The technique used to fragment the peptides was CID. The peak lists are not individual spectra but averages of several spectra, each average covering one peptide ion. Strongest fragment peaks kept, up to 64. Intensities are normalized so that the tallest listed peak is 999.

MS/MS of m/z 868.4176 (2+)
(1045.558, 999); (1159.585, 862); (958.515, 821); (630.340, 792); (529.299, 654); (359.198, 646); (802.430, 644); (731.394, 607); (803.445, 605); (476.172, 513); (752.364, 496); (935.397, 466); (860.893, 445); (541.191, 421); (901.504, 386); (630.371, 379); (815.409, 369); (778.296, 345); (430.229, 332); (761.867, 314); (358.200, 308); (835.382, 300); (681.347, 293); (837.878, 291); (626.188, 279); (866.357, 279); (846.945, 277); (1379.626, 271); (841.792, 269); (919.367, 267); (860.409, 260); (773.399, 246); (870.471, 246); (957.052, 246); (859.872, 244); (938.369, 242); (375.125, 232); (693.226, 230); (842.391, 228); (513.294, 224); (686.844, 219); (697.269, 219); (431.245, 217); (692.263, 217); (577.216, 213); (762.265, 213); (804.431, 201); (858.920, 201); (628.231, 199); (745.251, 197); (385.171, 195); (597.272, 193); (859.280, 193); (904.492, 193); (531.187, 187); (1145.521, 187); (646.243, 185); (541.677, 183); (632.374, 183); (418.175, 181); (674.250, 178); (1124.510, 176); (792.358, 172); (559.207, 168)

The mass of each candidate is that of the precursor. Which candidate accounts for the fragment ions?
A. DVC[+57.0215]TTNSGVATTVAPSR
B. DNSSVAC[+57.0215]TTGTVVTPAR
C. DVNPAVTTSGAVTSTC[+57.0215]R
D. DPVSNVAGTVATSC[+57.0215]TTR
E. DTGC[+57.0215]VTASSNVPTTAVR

A.

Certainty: 0.99
Peak annotations: 1045.558 y11, 1159.585 y12, 958.515 y10, 630.340 y6, 529.299 y5, 359.198 y3, 802.430 y8, 731.394 y7, 803.445 y8 isotope, 476.172 b4, 752.364 y15-H2O++, 901.504 y9, 778.296 b7, 430.229 y4, 681.347 y14++, 859.872 parent-NH3++, 375.125 b3, 577.216 b5, 674.250 b6-NH3, 559.207 b5-H2O